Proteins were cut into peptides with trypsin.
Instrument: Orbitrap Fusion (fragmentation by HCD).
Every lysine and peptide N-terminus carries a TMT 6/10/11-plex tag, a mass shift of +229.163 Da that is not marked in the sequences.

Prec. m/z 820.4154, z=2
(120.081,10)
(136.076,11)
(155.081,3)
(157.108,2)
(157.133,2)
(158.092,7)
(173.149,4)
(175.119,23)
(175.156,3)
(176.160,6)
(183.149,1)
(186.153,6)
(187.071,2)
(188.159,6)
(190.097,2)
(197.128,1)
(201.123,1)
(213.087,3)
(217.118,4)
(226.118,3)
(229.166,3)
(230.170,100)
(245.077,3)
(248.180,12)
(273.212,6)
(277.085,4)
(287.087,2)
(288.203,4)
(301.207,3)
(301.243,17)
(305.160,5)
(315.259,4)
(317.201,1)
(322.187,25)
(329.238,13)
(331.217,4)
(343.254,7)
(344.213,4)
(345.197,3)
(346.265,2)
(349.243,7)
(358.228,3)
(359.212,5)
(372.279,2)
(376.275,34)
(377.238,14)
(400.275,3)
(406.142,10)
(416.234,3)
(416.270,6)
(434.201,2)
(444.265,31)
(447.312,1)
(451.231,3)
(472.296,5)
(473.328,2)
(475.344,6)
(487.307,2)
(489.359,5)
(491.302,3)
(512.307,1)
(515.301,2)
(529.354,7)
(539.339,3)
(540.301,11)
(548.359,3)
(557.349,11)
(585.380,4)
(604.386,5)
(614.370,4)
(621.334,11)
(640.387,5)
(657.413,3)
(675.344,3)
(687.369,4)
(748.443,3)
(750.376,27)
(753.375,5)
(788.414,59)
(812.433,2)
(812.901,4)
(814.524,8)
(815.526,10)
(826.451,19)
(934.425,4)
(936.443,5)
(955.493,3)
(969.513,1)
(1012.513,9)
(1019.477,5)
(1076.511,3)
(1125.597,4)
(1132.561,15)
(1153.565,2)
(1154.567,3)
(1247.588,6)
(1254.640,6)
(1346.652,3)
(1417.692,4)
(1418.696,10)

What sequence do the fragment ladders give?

The precursor has m/z 820.4154 and charge 2+, which gives a neutral mass of 1638.816 Da.

Stepping through the y ions from the C-terminus, beginning from water plus a proton (19.018):
y1 175.119: +156.101 = R
y2 322.187: +147.068 = F
y3 451.231: +129.044 = E
y5 621.334: +170.103 = a gap consistent with A + V, or G + L/I
y6 750.376: +129.042 = E
y(n) 936.443: +186.067 = a gap consistent with W, or A + D, or E + G
Intact peptide (MH+) less the final y ion: 703.38 = a stretch of undetermined residues

Here is the b series, read from the N-terminus and starting from a proton (1.007):
b1 329.238: +328.231 = V with the terminal +229.16
b2 444.265: +115.027 = D
b3 557.349: +113.084 = L/I
b(n) 1076.511: +519.162 = a stretch of undetermined residues

The complement of y 936.443 lies 147.04 from b 557.349: M(+15.99)
The complement of y 621.334 lies 57.01 from b 1076.511: G
The complement of y 451.231 lies 113.09 from b 1076.511: L/I

Partial sequence: VDLM[Oxidation][186.067]EGLEFR. Read L as L or I.

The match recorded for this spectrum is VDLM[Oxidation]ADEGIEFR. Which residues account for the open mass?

Gap 186.067 -> AD (186.064)
Calculated mass 1638.813 Da; observed 1638.816 Da.

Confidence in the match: 99%
Fragment annotation: 120.081 is imm. F, 157.108 is y1-H2O+, 158.092 is y1-NH3+, 175.119 is y1+, 230.170 is tag ion, 301.243 is a1+, 305.160 is y2-NH3+, 322.187 is y2+, 329.238 is b1+, 416.270 is a2+, 434.201 is y3-NH3+, 444.265 is b2+, 451.231 is y3+, 529.354 is a3+, 539.339 is b3-H2O+, 557.349 is b3+, 621.334 is y5+, 640.387 is b4-CH4SO+, 750.376 is y6+, 788.414 is precursor-CH4SO++, 826.451 is b6-CH4SO+, 936.443 is y8+, 955.493 is b7-CH4SO+, 1012.513 is b8-CH4SO+, 1019.477 is y9-CH4SO+, 1076.511 is b8+, 1125.597 is b9-CH4SO+, 1132.561 is y10-CH4SO+, 1247.588 is y11-CH4SO+, 1254.640 is b10-CH4SO+